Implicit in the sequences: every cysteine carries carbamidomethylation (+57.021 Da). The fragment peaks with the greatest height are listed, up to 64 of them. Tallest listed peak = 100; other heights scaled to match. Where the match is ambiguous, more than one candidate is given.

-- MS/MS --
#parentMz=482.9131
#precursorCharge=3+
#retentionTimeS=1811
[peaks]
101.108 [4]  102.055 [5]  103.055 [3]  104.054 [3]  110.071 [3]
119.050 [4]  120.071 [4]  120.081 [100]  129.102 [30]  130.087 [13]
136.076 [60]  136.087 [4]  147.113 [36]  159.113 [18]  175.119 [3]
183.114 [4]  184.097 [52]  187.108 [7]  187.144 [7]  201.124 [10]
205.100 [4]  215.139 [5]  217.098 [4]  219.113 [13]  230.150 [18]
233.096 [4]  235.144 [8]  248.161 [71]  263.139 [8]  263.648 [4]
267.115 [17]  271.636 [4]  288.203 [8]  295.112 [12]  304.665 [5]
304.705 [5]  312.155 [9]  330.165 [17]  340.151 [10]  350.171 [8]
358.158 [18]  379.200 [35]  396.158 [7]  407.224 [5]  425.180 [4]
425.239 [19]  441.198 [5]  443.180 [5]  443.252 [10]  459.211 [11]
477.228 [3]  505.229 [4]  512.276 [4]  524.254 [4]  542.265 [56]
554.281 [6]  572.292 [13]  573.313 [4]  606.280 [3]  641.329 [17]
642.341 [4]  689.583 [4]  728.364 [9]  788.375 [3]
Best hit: LTK(+100.02)EFSVYMTK - very strong
Monoisotopic mass: 1445.7112 Da; Bond coverage: 9 of 10; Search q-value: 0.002; Protein match: Aspartate aminotransferase, mitochondrial (Got2, P05202); Precursor neutral mass: 1445.717 Da
Interpreted peaks: 101.11: imm K; 102.06: imm E; 104.05: imm M; 120.08: imm F; 129.10: y1-H2O; 130.09: y1-NH3; 136.08: imm Y; 147.11: y1; 159.11: internal SV-CO; 187.11: internal SV; 187.14: a2; 205.10: internal MT-CO; 215.14: b2; 230.15: y2-H2O; 233.10: internal MT; 235.14: internal VY-CO; 248.16: y2; 263.14: internal VY; 267.12: internal YM-CO; 271.64: y4++; 295.11: internal YM; 312.16: internal TK(+100.02)-H2O; 330.17: internal TK(+100.02); 340.15: internal K(+100.02)E-H2O; 350.17: internal SVY; 358.16: internal K(+100.02)E; 379.20: y3; 396.16: internal YMT; 425.24: b3-H2O; 441.20: internal TK(+100.02)E-H2O; 443.25: b3; 459.21: internal TK(+100.02)E; 505.23: internal K(+100.02)EF; 524.25: y4-H2O; 542.27: y4; 554.28: b4-H2O; 572.29: b4; 606.28: internal TK(+100.02)EF; 641.33: y5; 728.36: y6; 788.38: b6-H2O

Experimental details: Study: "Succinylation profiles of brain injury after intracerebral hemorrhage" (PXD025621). The sample comes from Mus musculus. Conditions of this sample: strain: C57BL/6; material: brain tissue; treatment: sham (saline injection); time: 3 days after surgery; extract: succinyllysine-enriched peptides. The proteins were cleaved with trypsin. The peptide ions were fragmented by HCD; the mass spectrometer was Q Exactive HF.